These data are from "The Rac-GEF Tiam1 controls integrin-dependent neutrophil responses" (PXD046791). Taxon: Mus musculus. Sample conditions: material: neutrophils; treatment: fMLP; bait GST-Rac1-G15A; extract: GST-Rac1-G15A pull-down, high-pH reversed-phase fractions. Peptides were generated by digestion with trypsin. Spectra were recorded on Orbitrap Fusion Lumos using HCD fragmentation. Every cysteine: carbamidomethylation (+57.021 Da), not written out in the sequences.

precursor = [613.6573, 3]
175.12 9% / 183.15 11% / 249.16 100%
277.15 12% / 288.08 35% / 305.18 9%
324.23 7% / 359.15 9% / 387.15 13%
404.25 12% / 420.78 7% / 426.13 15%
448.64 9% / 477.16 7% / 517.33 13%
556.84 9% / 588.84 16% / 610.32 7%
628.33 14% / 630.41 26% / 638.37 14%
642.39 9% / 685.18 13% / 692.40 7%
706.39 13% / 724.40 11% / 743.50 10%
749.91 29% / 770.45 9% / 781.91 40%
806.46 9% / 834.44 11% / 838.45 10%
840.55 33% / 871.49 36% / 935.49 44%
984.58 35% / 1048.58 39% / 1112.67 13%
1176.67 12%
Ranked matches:
#1 YIDGDVKLTQSM[Oxidation]AIIR: secure, 99%
Modifications: oxidation on M12; Monoisotopic mass: 1837.9608 Da; Precursor mass error: -5.8 ppm; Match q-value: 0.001; Neutral mass: 1837.950 Da
Assigned peaks: y1 (175.12); y6 (706.39); y7 (834.44); y8 (935.49); y9 (1048.58); y10 (1176.67); y10²⁺ (588.84); y11²⁺ (638.37); y13²⁺ (724.40); y14²⁺ (781.91); y15²⁺ (838.45); b2 (277.15); y6-CH4SO (642.39); y7-CH4SO (770.45); y8-CH4SO (871.49); y9-CH4SO (984.58); y10-CH4SO (1112.67); y10-CH4SO²⁺ (556.84); y13-CH4SO²⁺ (692.40); y14-CH4SO²⁺ (749.91); y15-CH4SO²⁺ (806.46); a2 (249.16); internal DGD (288.08); internal DGDV (387.15)